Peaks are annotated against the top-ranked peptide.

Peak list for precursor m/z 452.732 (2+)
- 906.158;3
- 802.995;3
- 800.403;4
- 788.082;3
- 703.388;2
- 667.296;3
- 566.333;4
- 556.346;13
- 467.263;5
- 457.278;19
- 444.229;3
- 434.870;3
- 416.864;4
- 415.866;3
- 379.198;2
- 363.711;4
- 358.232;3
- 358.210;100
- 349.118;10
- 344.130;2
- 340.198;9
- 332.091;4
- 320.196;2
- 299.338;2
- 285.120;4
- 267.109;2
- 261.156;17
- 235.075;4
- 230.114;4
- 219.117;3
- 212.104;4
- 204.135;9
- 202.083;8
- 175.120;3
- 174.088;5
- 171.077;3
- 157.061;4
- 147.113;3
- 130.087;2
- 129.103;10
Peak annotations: 129.103 is y1-18, 130.087 is y1-17, 147.113 is y1, 174.088 is a2, 202.083 is b2, 204.135 is y2, 212.104 is internal PGG, 235.075 is internal SM(ox), 261.156 is y3, 285.120 is b3-64, 332.091 is b3-17, 340.198 is y4-18, 349.118 is b3, 358.210 is y4, 457.278 is y5, 556.346 is y6, 703.388 is y7
Candidate: NSM(ox)VVPGGK
Confidence in the match: 0.99
Not ruled out: n/a
Backbone bonds with an ion: 7 of 8
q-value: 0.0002
Source protein: Phosphoribulokinase (THSYN_17395, A0A2K8UAD2)
Location: 266-274
Protein's organism: Candidatus Thiodictyon
Observed mass: 903.449 Da
Order not fixed by the main ion series: N1-S2

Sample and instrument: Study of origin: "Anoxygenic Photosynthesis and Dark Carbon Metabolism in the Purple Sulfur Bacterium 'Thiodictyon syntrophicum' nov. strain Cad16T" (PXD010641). This sample is of Candidatus Thiodictyon syntrophicum str. Cad16 origin. Recorded for this sample: strain: Cad16T; genome: GCA_002813775.1; material: cells from in situ dialysis bag culture; medium: autotrophic Pfennig's medium II; setting: Lake Cadagno chemocline, in situ. Proteins were subjected to digestion with trypsin. The mass spectrometer used was Q Exactive, with HCD as the fragmentation method.